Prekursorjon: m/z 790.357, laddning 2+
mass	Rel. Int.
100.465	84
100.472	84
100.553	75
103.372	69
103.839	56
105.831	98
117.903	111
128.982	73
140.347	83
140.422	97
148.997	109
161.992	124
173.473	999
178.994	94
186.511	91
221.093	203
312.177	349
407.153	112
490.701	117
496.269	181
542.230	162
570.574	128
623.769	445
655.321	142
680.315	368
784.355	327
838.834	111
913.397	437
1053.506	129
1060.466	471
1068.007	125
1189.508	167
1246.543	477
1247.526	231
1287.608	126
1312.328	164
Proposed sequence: GYIGEFEEIDDHR, 99%
Modified residues: none | Molecular formula: C69H98N18O25 | Matched intensity: 49% | Backbone bonds with an ion: 9 of 12 | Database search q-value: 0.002 | Neutral mass: 1578.699 Da | Specificity: one end was not made by the enzyme
Matched peaks: 221.093 is b2 | 312.177 is y2 | 542.230 is y4 | 623.769 is y10++ | 655.321 is y5 | 680.315 is y11++ | 784.355 is y6 | 913.397 is y7 | 1060.466 is y8 | 1189.508 is y9 | 1246.543 is y10

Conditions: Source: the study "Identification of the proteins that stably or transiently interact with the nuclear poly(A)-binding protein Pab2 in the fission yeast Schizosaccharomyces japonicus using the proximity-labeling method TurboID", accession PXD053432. Derived from Schizosaccharomyces japonicus. Recorded for this sample: material: vegetative cells; genotype: Pab2-TurboID fusion; treatment: bait: Pab2-TurboID proximity labeling; extract: streptavidin enrichment of biotinylated proteins. The protease here was trypsin. MS instrument: Orbitrap Fusion | fragmentation: HCD.